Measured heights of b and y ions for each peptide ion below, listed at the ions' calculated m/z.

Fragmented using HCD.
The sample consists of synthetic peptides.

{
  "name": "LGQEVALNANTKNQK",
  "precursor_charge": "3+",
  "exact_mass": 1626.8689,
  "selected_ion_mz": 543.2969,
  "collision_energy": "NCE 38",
  "peak_list": [
  {"mz": 138.09, "int": 2, "ion": "y2²⁺"},
  {"mz": 147.11, "int": 42, "ion": "y1"},
  {"mz": 171.11, "int": 100, "ion": "b2"},
  {"mz": 195.11, "int": 3, "ion": "y3²⁺"},
  {"mz": 275.17, "int": 17, "ion": "y2"},
  {"mz": 299.17, "int": 91, "ion": "b3"},
  {"mz": 309.68, "int": 3, "ion": "y5²⁺"},
  {"mz": 366.70, "int": 9, "ion": "y6²⁺"},
  {"mz": 389.21, "int": 91, "ion": "y3"},
  {"mz": 402.22, "int": 23, "ion": "y7²⁺"},
  {"mz": 428.21, "int": 28, "ion": "b4"},
  {"mz": 459.24, "int": 58, "ion": "y8²⁺"},
  {"mz": 515.79, "int": 45, "ion": "y9²⁺"},
  {"mz": 517.31, "int": 42, "ion": "y4"},
  {"mz": 527.28, "int": 6, "ion": "b5"},
  {"mz": 551.30, "int": 52, "ion": "y10²⁺"},
  {"mz": 598.32, "int": 9, "ion": "b6"},
  {"mz": 600.84, "int": 17, "ion": "y11²⁺"},
  {"mz": 618.36, "int": 44, "ion": "y5"},
  {"mz": 665.36, "int": 8, "ion": "y12²⁺"},
  {"mz": 711.40, "int": 3, "ion": "b7"},
  {"mz": 732.40, "int": 50, "ion": "y6"},
  {"mz": 757.90, "int": 5, "ion": "y14²⁺"},
  {"mz": 803.44, "int": 56, "ion": "y7"},
  {"mz": 917.48, "int": 77, "ion": "y8"},
  {"mz": 1030.56, "int": 36, "ion": "y9"},
  {"mz": 1101.60, "int": 44, "ion": "y10"},
  {"mz": 1200.67, "int": 8, "ion": "y11"},
  {"mz": 1329.71, "int": 6, "ion": "y12"}
]
}

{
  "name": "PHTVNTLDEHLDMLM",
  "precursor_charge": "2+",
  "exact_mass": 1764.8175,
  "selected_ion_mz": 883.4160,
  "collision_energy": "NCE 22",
  "peak_list": [
  {"mz": 235.12, "int": 15, "ion": "b2"},
  {"mz": 629.31, "int": 8, "ion": "b11²⁺"},
  {"mz": 686.83, "int": 23, "ion": "b12²⁺"},
  {"mz": 752.35, "int": 46, "ion": "b13²⁺"},
  {"mz": 808.89, "int": 100, "ion": "b14²⁺"},
  {"mz": 878.44, "int": 8, "ion": "b8"},
  {"mz": 1531.71, "int": 8, "ion": "y13"}
]
}

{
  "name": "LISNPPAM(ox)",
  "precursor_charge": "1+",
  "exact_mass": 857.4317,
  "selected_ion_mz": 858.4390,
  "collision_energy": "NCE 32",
  "peak_list": [
  {"mz": 166.05, "int": 2, "ion": "y1"},
  {"mz": 227.18, "int": 3, "ion": "b2"},
  {"mz": 237.09, "int": 1, "ion": "y2"},
  {"mz": 314.21, "int": 1, "ion": "b3"},
  {"mz": 334.14, "int": 8, "ion": "y3"},
  {"mz": 428.25, "int": 1, "ion": "b4"},
  {"mz": 431.20, "int": 100, "ion": "y4"},
  {"mz": 545.24, "int": 3, "ion": "y5"}
]
}

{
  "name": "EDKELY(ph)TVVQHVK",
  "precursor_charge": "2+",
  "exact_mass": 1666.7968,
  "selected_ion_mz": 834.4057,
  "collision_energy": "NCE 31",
  "peak_list": [
  {"mz": 147.11, "int": 63, "ion": "y1"},
  {"mz": 246.18, "int": 21, "ion": "y2"},
  {"mz": 383.24, "int": 54, "ion": "y3"},
  {"mz": 502.21, "int": 60, "ion": "b4"},
  {"mz": 511.30, "int": 27, "ion": "y4"},
  {"mz": 610.37, "int": 30, "ion": "y5"},
  {"mz": 615.30, "int": 22, "ion": "b5"},
  {"mz": 709.44, "int": 19, "ion": "y6"},
  {"mz": 712.37, "int": 92, "ion": "y11²⁺"},
  {"mz": 769.88, "int": 29, "ion": "y12²⁺"},
  {"mz": 810.48, "int": 88, "ion": "y7"},
  {"mz": 1053.51, "int": 100, "ion": "y8"},
  {"mz": 1166.60, "int": 90, "ion": "y9"},
  {"mz": 1285.57, "int": 18, "ion": "b10"},
  {"mz": 1295.64, "int": 27, "ion": "y10"}
]
}